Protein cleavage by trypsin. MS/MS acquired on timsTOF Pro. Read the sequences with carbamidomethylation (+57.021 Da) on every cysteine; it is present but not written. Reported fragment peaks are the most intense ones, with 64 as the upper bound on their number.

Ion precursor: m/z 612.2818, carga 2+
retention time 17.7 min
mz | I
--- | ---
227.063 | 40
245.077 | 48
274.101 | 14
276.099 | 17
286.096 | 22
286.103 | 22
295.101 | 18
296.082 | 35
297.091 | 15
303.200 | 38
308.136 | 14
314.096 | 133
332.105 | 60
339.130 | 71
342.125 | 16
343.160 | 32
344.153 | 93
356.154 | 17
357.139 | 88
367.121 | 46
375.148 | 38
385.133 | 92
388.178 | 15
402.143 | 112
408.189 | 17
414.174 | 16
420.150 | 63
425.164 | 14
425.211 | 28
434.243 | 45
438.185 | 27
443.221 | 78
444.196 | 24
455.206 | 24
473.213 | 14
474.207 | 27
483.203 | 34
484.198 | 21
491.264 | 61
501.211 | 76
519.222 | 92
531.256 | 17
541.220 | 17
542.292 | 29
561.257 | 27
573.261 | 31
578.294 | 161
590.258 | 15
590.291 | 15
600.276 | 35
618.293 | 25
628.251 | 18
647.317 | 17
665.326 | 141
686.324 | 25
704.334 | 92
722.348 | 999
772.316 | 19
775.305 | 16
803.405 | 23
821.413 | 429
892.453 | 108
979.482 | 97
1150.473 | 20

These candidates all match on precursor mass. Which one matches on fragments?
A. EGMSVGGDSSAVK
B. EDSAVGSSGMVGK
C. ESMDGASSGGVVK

Result: B, EDSAVGSSGMVGK. Matched b and y ions by option: 0 for A, 11 for B and 0 for C.

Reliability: 0.99
Fragment annotation: 722.348 (y8), 821.413 (y9), 578.294 (y6), 665.326 (y7), 314.096 (b3-H2O), 892.453 (y10), 979.482 (y11), 385.133 (b4-H2O), 704.334 (y8-H2O), 491.264 (y5), 332.105 (b3), 245.077 (b2), 434.243 (y4), 227.063 (b2-H2O), 303.200 (y3), 803.405 (y9-H2O), 484.198 (b5-H2O), 772.316 (b9-H2O), 628.251 (b7-H2O), 276.099 (int SGM), 541.220 (b6-H2O), 647.317 (y7-H2O), 274.101 (int DSA)